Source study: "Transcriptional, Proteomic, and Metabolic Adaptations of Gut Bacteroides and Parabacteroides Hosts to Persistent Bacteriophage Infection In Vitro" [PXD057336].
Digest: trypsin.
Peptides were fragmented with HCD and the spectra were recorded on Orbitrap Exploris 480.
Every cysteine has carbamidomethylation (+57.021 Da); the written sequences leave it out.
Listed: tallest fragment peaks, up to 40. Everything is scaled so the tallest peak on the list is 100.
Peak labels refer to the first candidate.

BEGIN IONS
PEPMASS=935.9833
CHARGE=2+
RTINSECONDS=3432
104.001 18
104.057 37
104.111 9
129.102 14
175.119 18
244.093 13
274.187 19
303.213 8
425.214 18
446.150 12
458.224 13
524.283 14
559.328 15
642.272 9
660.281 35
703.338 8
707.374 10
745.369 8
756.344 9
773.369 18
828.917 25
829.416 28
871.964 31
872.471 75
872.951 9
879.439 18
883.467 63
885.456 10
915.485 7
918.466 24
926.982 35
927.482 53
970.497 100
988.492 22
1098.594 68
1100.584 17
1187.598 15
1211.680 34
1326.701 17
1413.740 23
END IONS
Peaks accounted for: 175.119 y1, 244.093 internal NE, 425.214 y3, 446.150 internal NESD, 458.224 b4, 524.283 y4, 642.272 b6-18, 660.281 b6, 707.374 y12^2, 745.369 a7, 756.344 b7-17, 773.369 b7, 828.917 y14^2, 829.416 y14^2+i, 879.439 y15^2, 883.467 y7, 926.982 precursor-18^2, 927.482 precursor-18^2+i, 970.497 y8, 988.492 b9, 1098.594 y9, 1211.680 y10, 1326.701 y11, 1413.740 y12
Top hit: LTNESDIKSPYVVSYR [99%]
Mods: none
Molecular formula: C83H131N21O28
Monoisotopic mass: 1869.9472 Da
Error: +2.6 ppm
Explained intensity: 68%
Backbone bonds with an ion: 11 of 15
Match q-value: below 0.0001
Observed mass: 1869.952 Da
Residues the ladder does not order: N3-E4, P10-V12, S14-Y15